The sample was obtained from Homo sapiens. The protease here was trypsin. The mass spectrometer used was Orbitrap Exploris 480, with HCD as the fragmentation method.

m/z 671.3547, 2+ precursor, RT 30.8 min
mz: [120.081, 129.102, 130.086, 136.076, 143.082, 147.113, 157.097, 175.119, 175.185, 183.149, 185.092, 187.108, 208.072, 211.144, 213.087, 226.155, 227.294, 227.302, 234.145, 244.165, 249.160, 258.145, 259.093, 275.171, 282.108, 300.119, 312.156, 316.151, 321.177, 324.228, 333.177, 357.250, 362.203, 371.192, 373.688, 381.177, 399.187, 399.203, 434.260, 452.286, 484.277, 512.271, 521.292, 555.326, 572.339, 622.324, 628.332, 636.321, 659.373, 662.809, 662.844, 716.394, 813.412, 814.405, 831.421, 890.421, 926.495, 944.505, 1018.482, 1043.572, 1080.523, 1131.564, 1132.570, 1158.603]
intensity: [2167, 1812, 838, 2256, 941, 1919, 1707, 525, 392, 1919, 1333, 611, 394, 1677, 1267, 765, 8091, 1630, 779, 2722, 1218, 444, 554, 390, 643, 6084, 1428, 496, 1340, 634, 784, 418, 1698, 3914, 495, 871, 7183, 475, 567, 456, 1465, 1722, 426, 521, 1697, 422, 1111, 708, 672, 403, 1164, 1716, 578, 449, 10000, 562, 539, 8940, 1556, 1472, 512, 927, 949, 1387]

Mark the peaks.
399.187 → b(4)
300.119 → b(3)
371.192 → a(4)
147.113 → y(1)
129.102 → y(1)-H2O
512.271 → b(5)
716.394 → y(7)
157.097 → a(2)
362.203 → y(3)
572.339 → y(5)
484.277 → a(5)
312.156 → int(PDV)
185.092 → b(2)
662.844 → precursor-NH3 2+
381.177 → b(4)-H2O
130.086 → y(1)-NH3
659.373 → y(6)
282.108 → b(3)-H2O
813.412 → y(8)-NH3
926.495 → y(9)-NH3
258.145 → y(2)-NH3
275.171 → y(2)

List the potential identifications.
1) SPDVINGSPISQK | 99%